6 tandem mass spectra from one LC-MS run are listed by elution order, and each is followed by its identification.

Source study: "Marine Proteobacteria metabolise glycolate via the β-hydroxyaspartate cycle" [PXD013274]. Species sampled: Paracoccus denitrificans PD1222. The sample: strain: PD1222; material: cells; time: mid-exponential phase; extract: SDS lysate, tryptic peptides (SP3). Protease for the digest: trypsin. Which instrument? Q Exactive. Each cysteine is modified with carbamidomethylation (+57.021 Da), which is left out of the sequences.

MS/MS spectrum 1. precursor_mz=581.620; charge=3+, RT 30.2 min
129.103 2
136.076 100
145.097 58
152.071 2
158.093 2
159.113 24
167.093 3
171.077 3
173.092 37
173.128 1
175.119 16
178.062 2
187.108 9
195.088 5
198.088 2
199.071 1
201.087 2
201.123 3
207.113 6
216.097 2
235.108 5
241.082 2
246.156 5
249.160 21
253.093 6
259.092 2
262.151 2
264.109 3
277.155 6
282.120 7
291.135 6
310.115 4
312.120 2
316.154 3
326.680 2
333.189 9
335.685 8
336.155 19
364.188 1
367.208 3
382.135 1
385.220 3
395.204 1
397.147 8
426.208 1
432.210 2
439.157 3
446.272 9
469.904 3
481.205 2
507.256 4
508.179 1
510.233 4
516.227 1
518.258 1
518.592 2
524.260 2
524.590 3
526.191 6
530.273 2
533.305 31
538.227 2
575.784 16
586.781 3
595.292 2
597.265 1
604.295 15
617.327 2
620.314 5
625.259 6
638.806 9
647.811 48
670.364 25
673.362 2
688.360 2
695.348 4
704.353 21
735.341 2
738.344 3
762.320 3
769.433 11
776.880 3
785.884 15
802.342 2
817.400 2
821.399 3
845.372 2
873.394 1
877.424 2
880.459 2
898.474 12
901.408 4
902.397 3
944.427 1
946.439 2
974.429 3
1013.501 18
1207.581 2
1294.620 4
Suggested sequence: TAYLSGHDEVHSLSAR
How sure: 99%
Competing matches: none
Intensity explained: 82%; Source protein: Carboxynorspermidine dehydrogenase (Pden_2955, A1B695)
Peak assignments:
- y1, 175.119
- y2, 246.156
- y3, 333.189
- y4, 446.272
- y5, 533.305
- y6, 670.364
- y6++, 335.685
- y7, 769.433
- y7++, 385.220
- y8, 898.474
- y9, 1013.501
- y9++, 507.256
- y10++, 575.784
- y11, 1207.581
- y11++, 604.295
- y12, 1294.620
- y12++, 647.811
- y13++, 704.353
- y13+++, 469.904
- y14++, 785.884
- y14+++, 524.260
- y15++, 821.399
- b2, 173.092
- b3, 336.155
- b8, 845.372
- b9, 974.429
- y1-NH3, 158.093
- y6-H2O++, 326.680
- y8-H2O, 880.459
- y11-H2O++, 595.292
- y12-H2O++, 638.806
- y13-H2O++, 695.348
- y14-H2O++, 776.880
- b5-H2O, 518.258
- a2, 145.097
- internal GH-CO, 167.093
- internal LS-CO, 173.128
- internal GH, 195.088
- internal LS, 201.123
- internal AY-CO, 207.113
- internal AY, 235.108
- internal YL-CO, 249.160
- internal HD, 253.093
- internal SGH-H2O, 264.109
- internal YL, 277.155
- internal SGH, 282.120
- internal GHD, 310.115
- internal YLS, 364.188
- internal HDE, 382.135
- internal LSGH, 395.204
- internal SGHD, 397.147
- internal GHDE, 439.157
- internal HDEV, 481.205
- Y immonium, 136.076
- y14+++ iso1, 524.590

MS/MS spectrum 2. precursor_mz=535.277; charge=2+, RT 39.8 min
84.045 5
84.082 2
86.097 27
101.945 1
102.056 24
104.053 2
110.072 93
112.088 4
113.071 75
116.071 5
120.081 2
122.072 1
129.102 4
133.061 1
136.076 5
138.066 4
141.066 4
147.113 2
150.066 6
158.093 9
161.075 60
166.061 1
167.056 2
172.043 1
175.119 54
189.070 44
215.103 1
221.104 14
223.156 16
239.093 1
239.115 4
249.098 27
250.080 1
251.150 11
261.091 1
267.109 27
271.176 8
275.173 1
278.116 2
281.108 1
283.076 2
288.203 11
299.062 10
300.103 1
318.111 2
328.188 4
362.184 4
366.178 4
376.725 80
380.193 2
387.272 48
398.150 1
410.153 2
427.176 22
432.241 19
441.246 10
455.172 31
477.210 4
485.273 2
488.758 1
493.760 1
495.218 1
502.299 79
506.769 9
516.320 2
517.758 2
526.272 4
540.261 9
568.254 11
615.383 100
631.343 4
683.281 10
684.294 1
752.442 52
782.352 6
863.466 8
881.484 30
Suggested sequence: GMEHIDVLR
How sure: 99%
Competing matches: none
Intensity explained: 85%; Source protein: Succinate--CoA ligase [ADP-forming] subunit alpha (sucD, A1AZH6)
Peak assignments:
- y1, 175.119
- y2, 288.203
- y3, 387.272
- y4, 502.299
- y5, 615.383
- y6, 752.442
- y6++, 376.725
- y7, 881.484
- y7++, 441.246
- y8++, 506.769
- b2, 189.070
- b3, 318.111
- b4, 455.172
- b5, 568.254
- b6, 683.281
- b7, 782.352
- y1-NH3, 158.093
- y2-NH3, 271.176
- y4-NH3, 485.273
- y7-H2O, 863.466
- y7-H2O++, 432.241
- b3-H2O, 300.103
- a2, 161.075
- a4, 427.176
- a5, 540.261
- p-H2O++, 526.272
- internal DV, 215.103
- internal HI-CO, 223.156
- internal EH-CO, 239.115
- internal EH-H2O, 249.098
- internal HI, 251.150
- internal ME, 261.091
- internal EH, 267.109
- internal IDV, 328.188
- internal EHI-H2O, 362.184
- internal HID, 366.178
- internal EHI, 380.193
- internal MEH, 398.150
- internal EHID, 495.218
- E-H2O immonium, 84.045
- L/I immonium, 86.097
- E immonium, 102.056
- M immonium, 104.053
- H immonium, 110.072
- R-NH3 immonium, 112.088

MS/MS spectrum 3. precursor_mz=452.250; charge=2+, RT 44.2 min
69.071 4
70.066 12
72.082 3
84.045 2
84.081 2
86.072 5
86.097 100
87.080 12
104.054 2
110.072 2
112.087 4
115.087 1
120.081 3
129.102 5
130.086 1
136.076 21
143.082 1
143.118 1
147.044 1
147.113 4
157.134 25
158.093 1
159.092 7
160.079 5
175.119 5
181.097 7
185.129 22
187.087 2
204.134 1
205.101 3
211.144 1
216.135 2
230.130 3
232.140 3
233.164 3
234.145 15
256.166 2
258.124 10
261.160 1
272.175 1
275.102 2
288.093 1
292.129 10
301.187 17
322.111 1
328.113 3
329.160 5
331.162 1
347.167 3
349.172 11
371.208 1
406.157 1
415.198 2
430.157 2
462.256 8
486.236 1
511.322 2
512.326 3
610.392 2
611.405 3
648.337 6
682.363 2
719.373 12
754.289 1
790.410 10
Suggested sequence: IAAWIDSK
How sure: 99%
Competing matches: none
Intensity explained: 62%; Source protein: Methionine--tRNA ligase (metG, A1B3P3)
Peak assignments:
- y1, 147.113
- y2, 234.145
- y3, 349.172
- y4, 462.256
- y5, 648.337
- y6, 719.373
- y7, 790.410
- b2, 185.129
- b3, 256.166
- y1-H2O, 129.102
- y1-NH3, 130.086
- y2-H2O, 216.135
- y3-H2O, 331.162
- a2, 157.134
- internal AA-CO, 115.087
- internal AA, 143.082
- internal AW-CO, 230.130
- internal AW, 258.124
- internal AAW, 329.160
- internal AWI, 371.208
- internal WID, 415.198
- internal AWID, 486.236
- K-NH3 immonium, 84.081
- L/I immonium, 86.097
- W immonium, 159.092

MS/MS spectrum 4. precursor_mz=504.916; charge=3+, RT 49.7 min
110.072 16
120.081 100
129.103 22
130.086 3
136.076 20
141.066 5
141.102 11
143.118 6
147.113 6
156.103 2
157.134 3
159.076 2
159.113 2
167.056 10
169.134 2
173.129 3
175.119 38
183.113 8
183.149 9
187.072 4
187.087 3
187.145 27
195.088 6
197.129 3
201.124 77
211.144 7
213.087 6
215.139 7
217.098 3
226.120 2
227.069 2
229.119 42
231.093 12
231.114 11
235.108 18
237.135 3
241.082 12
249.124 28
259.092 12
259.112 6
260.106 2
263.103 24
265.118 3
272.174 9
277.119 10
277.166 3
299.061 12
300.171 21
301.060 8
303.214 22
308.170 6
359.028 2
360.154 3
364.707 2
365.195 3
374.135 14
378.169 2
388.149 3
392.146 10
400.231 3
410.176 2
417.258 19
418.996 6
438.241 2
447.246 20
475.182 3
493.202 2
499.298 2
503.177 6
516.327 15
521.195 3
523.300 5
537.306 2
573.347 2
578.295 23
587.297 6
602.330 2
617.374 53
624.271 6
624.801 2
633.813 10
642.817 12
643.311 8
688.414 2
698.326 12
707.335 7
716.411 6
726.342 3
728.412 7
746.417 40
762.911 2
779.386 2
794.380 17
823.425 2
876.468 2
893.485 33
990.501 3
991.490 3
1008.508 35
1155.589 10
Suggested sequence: VEEFDFETVNKR
How sure: 99%
Competing matches: none
Intensity explained: 65%; Source protein: Ribonuclease E (rne, A1B6A5)
Peak assignments:
- y1, 175.119
- y2, 303.214
- y3, 417.258
- y4, 516.327
- y5, 617.374
- y6, 746.417
- y7, 893.485
- y7++, 447.246
- y8, 1008.508
- y9, 1155.589
- y9++, 578.295
- y10++, 642.817
- y11++, 707.335
- b2, 229.119
- y3-NH3, 400.231
- y4-NH3, 499.298
- y6-H2O, 728.412
- y6-H2O++, 364.707
- y6-NH3++, 365.195
- y7-H2O++, 438.241
- y8-H2O, 990.501
- y8-NH3, 991.490
- y10-H2O++, 633.813
- y11-H2O++, 698.326
- a2, 201.124
- internal FD-CO, 235.108
- internal EE-H2O, 241.082
- internal EF-CO, 249.124
- internal EE, 259.092
- internal FD, 263.103
- internal EF, 277.119
- internal FET-H2O, 360.154
- internal EFD-H2O, 374.135
- internal FET, 378.169
- internal EFD, 392.146
- F immonium, 120.081

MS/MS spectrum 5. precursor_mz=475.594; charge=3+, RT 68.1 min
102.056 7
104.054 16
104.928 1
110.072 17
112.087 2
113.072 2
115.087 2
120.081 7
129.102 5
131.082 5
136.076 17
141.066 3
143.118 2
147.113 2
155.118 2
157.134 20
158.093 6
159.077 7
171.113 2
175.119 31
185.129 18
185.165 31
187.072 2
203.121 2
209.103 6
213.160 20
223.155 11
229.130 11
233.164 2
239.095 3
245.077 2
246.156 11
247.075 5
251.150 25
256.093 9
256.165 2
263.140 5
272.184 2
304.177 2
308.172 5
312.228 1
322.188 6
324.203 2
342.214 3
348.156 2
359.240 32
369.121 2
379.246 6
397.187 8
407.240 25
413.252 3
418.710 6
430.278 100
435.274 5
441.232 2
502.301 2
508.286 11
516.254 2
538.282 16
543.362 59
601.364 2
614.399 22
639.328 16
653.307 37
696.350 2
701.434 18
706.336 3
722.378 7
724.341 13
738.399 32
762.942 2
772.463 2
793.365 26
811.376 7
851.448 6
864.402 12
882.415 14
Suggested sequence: HLGVMDASAIALAR
How sure: 99%
Competing matches: none
Intensity explained: 72%; Source protein: Uridylate kinase (pyrH, A1B965)
Peak assignments:
- y1, 175.119
- y2, 246.156
- y3, 359.240
- y4, 430.278
- y5, 543.362
- y5++, 272.184
- y6, 614.399
- y7, 701.434
- y8, 772.463
- b2, 251.150
- b3, 308.172
- b4, 407.240
- b5, 538.282
- b6, 653.307
- b7, 724.341
- b8, 811.376
- b9, 882.415
- y1-NH3, 158.093
- y2-NH3, 229.130
- y3-NH3, 342.214
- y4-NH3, 413.252
- b7-H2O, 706.336
- b8-H2O, 793.365
- b8-H2O++, 397.187
- b9-H2O, 864.402
- a2, 223.155
- a4, 379.246
- a7, 696.350
- internal AS-CO, 131.082
- internal AS-H2O, 141.066
- internal LG-CO, 143.118
- internal AI-CO, 157.134
- internal AS, 159.077
- internal LG, 171.113
- internal AI, 185.129
- internal DA, 187.072
- internal MD, 247.075
- internal AIA, 256.165
- M immonium, 104.054
- H immonium, 110.072
- R-NH3 immonium, 112.087
Apparently also in the isolation window: VLVMYLGR [z=2] - b2 213.160, b3 312.228, y4 508.286, y5 639.328, y6 738.399

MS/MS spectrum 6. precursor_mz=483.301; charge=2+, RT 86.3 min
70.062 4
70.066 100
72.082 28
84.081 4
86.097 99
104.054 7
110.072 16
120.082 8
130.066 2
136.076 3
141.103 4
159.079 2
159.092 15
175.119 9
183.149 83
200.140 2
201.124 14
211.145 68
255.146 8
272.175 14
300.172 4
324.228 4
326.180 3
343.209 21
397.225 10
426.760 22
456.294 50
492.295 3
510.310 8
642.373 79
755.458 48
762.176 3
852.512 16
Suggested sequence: LPLWLAPR
How sure: 99%
Competing matches: none
Intensity explained: 87%; Source protein: Threonine--tRNA ligase (thrS, A1B0M2)
Peak assignments:
- y1, 175.119
- y2, 272.175
- y3, 343.209
- y4, 456.294
- y5, 642.373
- y6, 755.458
- y7, 852.512
- y7++, 426.760
- b2, 211.145
- b3, 324.228
- b4, 510.310
- y2-NH3, 255.146
- y3-NH3, 326.180
- b4-H2O, 492.295
- a2, 183.149
- internal LW, 300.172
- internal PLW, 397.225
- P immonium, 70.066
- L/I immonium, 86.097
- W immonium, 159.092